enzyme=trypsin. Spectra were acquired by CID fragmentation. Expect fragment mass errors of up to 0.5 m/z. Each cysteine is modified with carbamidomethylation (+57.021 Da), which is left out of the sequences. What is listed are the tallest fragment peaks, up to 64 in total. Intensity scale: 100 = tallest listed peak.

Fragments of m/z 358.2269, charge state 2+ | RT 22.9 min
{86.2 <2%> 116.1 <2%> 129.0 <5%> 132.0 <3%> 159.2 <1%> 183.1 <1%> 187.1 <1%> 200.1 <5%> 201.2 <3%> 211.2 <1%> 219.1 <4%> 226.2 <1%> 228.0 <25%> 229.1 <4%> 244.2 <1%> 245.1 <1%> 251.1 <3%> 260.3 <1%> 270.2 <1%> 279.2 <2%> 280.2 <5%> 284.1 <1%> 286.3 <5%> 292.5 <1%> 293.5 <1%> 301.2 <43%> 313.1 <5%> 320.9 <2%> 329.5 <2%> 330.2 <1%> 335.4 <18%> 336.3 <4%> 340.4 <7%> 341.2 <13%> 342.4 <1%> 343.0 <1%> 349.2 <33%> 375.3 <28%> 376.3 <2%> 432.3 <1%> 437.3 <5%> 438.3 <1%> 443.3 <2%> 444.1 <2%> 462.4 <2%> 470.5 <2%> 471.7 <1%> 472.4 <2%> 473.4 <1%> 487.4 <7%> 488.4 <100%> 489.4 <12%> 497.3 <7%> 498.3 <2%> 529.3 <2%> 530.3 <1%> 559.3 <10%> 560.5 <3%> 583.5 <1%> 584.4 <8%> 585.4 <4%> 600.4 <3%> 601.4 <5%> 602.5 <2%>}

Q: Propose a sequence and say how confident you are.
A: GGIIRSL, firm

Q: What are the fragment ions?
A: 132.0 y1+; 200.1 a3+; 219.1 y2+; 228.0 b3+; 301.2 y5++; 341.2 b4+; 349.2 precursor-H2O++; 375.3 y3+; 376.3 y3+ iso1; 488.4 y4+; 489.4 y4+ iso1; 497.3 b5+; 498.3 b5+ iso1; 584.4 b6+ or y5-NH3+; 601.4 y5+; 602.5 y5+ iso1

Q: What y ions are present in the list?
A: y1, y2, y3, y4 and y5.